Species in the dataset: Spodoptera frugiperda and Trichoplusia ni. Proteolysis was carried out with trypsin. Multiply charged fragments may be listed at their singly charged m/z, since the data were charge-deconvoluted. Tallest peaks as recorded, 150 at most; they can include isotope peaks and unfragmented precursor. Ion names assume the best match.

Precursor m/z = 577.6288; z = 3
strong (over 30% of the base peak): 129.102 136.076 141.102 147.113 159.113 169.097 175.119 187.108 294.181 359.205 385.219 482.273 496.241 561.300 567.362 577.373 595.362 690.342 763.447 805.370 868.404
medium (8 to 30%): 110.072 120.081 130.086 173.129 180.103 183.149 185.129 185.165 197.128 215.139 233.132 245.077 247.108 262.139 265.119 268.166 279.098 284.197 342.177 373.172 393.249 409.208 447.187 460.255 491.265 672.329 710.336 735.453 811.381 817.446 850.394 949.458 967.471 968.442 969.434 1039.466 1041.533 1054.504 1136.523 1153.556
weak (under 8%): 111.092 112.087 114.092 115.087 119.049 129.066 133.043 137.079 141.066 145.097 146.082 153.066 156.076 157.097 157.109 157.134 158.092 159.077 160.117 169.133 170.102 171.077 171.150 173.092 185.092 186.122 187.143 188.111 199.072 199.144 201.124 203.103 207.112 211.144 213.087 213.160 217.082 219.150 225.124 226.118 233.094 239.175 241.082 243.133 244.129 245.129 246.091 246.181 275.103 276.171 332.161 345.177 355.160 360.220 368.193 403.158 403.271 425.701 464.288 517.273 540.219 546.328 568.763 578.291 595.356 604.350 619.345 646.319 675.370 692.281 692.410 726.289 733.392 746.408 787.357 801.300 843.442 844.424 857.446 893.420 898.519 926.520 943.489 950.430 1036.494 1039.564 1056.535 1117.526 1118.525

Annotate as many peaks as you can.
112.09  Imm-R-NH3
136.08  Imm-Y
137.08  Imm-Y iso1
157.11  y1-H2O
158.09  y1-NH3
175.12  y1
180.10  y3^2+
332.16  internal PAY
342.18  y3-NH3
359.21  y3
368.19  b3-NH3
385.22  b3
447.19  internal PAYD
460.26  y4
482.27  b4
561.30  y5
567.36  a5
568.76  y10^2+
595.36  b5
672.33  y6-H2O
690.34  y6
692.41  b6
735.45  a7
763.45  b7
787.36  y7-H2O
805.37  y7
950.43  y8-H2O
968.44  y8
1039.47  y9
1041.53  b9
1136.52  y10
1153.56  b10-NH3

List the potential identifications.
* RIDPLPAYDETTPSR	near certain

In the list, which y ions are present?
y1, y3, y4, y5, y6, y7, y8, y9 and y10.

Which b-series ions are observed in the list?
b3, b4, b5, b6, b7 and b9.

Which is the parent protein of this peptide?
La-related protein 6 (LOC118279156, A0A2H1WYA8, Spodoptera frugiperda), residues 144 to 158 (not unique: other genes encoding it, 1).